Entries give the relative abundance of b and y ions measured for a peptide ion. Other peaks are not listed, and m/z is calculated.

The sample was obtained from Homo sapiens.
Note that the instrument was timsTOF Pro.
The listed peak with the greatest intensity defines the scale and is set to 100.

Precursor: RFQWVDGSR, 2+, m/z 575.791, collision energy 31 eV
m/z 262.151 | intensity 8 | ion y2
m/z 304.177 | intensity 23 | ion b2
m/z 319.172 | intensity 51 | ion y3
m/z 432.235 | intensity 31 | ion b3
m/z 434.199 | intensity 17 | ion y4
m/z 533.268 | intensity 20 | ion y5
m/z 618.315 | intensity 26 | ion b4
m/z 717.383 | intensity 12 | ion b5
m/z 719.347 | intensity 16 | ion y6
m/z 832.410 | intensity 100 | ion b6
m/z 847.406 | intensity 12 | ion y7
m/z 889.432 | intensity 9 | ion b7
m/z 976.464 | intensity 7 | ion b8
m/z 994.474 | intensity 19 | ion y8

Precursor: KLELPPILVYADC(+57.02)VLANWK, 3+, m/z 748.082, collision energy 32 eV
m/z 333.192 | intensity 89 | ion y2
m/z 447.235 | intensity 41 | ion y3
m/z 484.313 | intensity 59 | ion b4
m/z 518.272 | intensity 100 | ion y4
m/z 538.763 | intensity 61 | ion y9++
m/z 581.366 | intensity 38 | ion b5
m/z 583.863 | intensity 49 | ion b10++
m/z 620.295 | intensity 52 | ion y10++
m/z 631.356 | intensity 58 | ion y5
m/z 730.425 | intensity 65 | ion y6
m/z 791.503 | intensity 73 | ion b7
m/z 862.986 | intensity 62 | ion b15++
m/z 890.455 | intensity 40 | ion y7
m/z 904.587 | intensity 35 | ion b8
m/z 1003.655 | intensity 39 | ion b9
m/z 1005.482 | intensity 81 | ion y8
m/z 1076.519 | intensity 30 | ion y9
m/z 1239.583 | intensity 29 | ion y10

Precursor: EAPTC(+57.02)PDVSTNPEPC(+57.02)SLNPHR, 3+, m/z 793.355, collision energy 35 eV
m/z 312.178 | intensity 16 | ion y2
m/z 399.187 | intensity 12 | ion b4
m/z 409.231 | intensity 16 | ion y3
m/z 490.740 | intensity 36 | ion y8++
m/z 523.274 | intensity 16 | ion y4
m/z 555.261 | intensity 24 | ion y9++
m/z 559.218 | intensity 21 | ion b5
m/z 603.788 | intensity 29 | ion y10++
m/z 636.358 | intensity 16 | ion y5
m/z 660.809 | intensity 21 | ion y11++
m/z 711.333 | intensity 18 | ion y12++
m/z 723.390 | intensity 13 | ion y6
m/z 754.849 | intensity 14 | ion y13++
m/z 771.298 | intensity 12 | ion b7
m/z 804.383 | intensity 14 | ion y14++
m/z 861.897 | intensity 42 | ion y15++
m/z 870.366 | intensity 13 | ion b8
m/z 883.420 | intensity 12 | ion y7
m/z 910.423 | intensity 65 | ion y16++
m/z 957.398 | intensity 9 | ion b9
m/z 980.473 | intensity 100 | ion y8
m/z 990.439 | intensity 16 | ion y17++
m/z 1058.446 | intensity 12 | ion b10
m/z 1089.489 | intensity 14 | ion y19++
m/z 1109.516 | intensity 17 | ion y9
m/z 1172.489 | intensity 24 | ion b11
m/z 1206.568 | intensity 17 | ion y10
m/z 1320.611 | intensity 9 | ion y11
m/z 1398.584 | intensity 12 | ion b13

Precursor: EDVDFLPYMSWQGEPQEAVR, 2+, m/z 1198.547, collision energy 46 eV
m/z 459.172 | intensity 98 | ion b4
m/z 474.267 | intensity 33 | ion y4
m/z 606.241 | intensity 89 | ion b5
m/z 699.378 | intensity 57 | ion y6
m/z 719.325 | intensity 86 | ion b6
m/z 828.421 | intensity 34 | ion y7
m/z 885.442 | intensity 100 | ion y8
m/z 979.441 | intensity 39 | ion b8
m/z 1013.501 | intensity 67 | ion y9
m/z 1110.481 | intensity 65 | ion b9
m/z 1197.513 | intensity 61 | ion b10
m/z 1199.580 | intensity 59 | ion y10
m/z 1286.612 | intensity 27 | ion y11
m/z 1677.769 | intensity 41 | ion y14
m/z 1697.715 | intensity 60 | ion b14

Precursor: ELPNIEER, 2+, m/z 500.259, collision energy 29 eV
m/z 243.134 | intensity 6 | ion b2
m/z 304.162 | intensity 15 | ion y2
m/z 433.204 | intensity 20 | ion y3
m/z 454.230 | intensity 6 | ion b4
m/z 546.288 | intensity 18 | ion y4
m/z 660.331 | intensity 41 | ion y5
m/z 757.384 | intensity 100 | ion y6
m/z 870.468 | intensity 6 | ion y7

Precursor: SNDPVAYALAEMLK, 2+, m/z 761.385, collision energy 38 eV
m/z 317.109 | intensity 30 | ion b3
m/z 391.237 | intensity 81 | ion y3
m/z 513.230 | intensity 40 | ion b5
m/z 520.280 | intensity 34 | ion y4
m/z 584.267 | intensity 54 | ion b6
m/z 591.317 | intensity 51 | ion y5
m/z 704.401 | intensity 67 | ion y6
m/z 747.331 | intensity 7 | ion b7
m/z 775.438 | intensity 41 | ion y7
m/z 818.368 | intensity 16 | ion b8
m/z 931.452 | intensity 30 | ion b9
m/z 938.502 | intensity 23 | ion y8
m/z 1009.539 | intensity 100 | ion y9
m/z 1108.607 | intensity 28 | ion y10
m/z 1205.660 | intensity 23 | ion y11
m/z 1320.687 | intensity 29 | ion y12

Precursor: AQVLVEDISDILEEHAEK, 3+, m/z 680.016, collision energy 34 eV
m/z 200.103 | intensity 22 | ion b2
m/z 299.171 | intensity 22 | ion b3
m/z 412.255 | intensity 17 | ion b4
m/z 428.214 | intensity 12 | ion y7++
m/z 484.251 | intensity 99 | ion y4
m/z 484.756 | intensity 47 | ion y8++
m/z 511.324 | intensity 3 | ion b5
m/z 542.269 | intensity 43 | ion y9++
m/z 585.786 | intensity 29 | ion y10++
m/z 613.294 | intensity 53 | ion y5
m/z 640.366 | intensity 28 | ion b6
m/z 642.328 | intensity 19 | ion y11++
m/z 699.841 | intensity 40 | ion y12++
m/z 742.337 | intensity 34 | ion y6
m/z 755.393 | intensity 2 | ion b7
m/z 764.362 | intensity 28 | ion y13++
m/z 813.896 | intensity 68 | ion y14++
m/z 855.421 | intensity 83 | ion y7
m/z 868.477 | intensity 3 | ion b8
m/z 870.439 | intensity 25 | ion y15++
m/z 919.973 | intensity 100 | ion y16++
m/z 955.509 | intensity 3 | ion b9
m/z 968.505 | intensity 33 | ion y8
m/z 1070.536 | intensity 16 | ion b10
m/z 1083.532 | intensity 26 | ion y9
m/z 1170.564 | intensity 65 | ion y10
m/z 1283.648 | intensity 37 | ion y11
m/z 1398.675 | intensity 5 | ion y12
m/z 1527.717 | intensity 12 | ion y13

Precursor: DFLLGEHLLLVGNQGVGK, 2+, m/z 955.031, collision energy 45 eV
m/z 204.134 | intensity 88 | ion y2
m/z 263.103 | intensity 73 | ion b2
m/z 360.224 | intensity 58 | ion y4
m/z 376.187 | intensity 55 | ion b3
m/z 546.292 | intensity 41 | ion b5
m/z 602.326 | intensity 56 | ion y6
m/z 659.347 | intensity 30 | ion y7
m/z 675.335 | intensity 49 | ion b6
m/z 758.416 | intensity 60 | ion y8
m/z 812.394 | intensity 46 | ion b7
m/z 871.500 | intensity 57 | ion y9
m/z 925.478 | intensity 100 | ion b8
m/z 984.584 | intensity 54 | ion y10
m/z 1038.562 | intensity 45 | ion b9
m/z 1097.668 | intensity 71 | ion y11
m/z 1151.646 | intensity 17 | ion b10
m/z 1234.727 | intensity 61 | ion y12
m/z 1250.714 | intensity 25 | ion b11
m/z 1420.791 | intensity 43 | ion y14
m/z 1421.779 | intensity 58 | ion b13

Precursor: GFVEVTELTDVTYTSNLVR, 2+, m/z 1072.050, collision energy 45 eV
m/z 433.208 | intensity 100 | ion b4
m/z 588.346 | intensity 19 | ion y5
m/z 689.394 | intensity 37 | ion y6
m/z 762.367 | intensity 12 | ion b7
m/z 852.457 | intensity 20 | ion y7
m/z 875.451 | intensity 23 | ion b8
m/z 1167.600 | intensity 57 | ion y10
m/z 1268.648 | intensity 49 | ion y11
m/z 1291.642 | intensity 23 | ion b12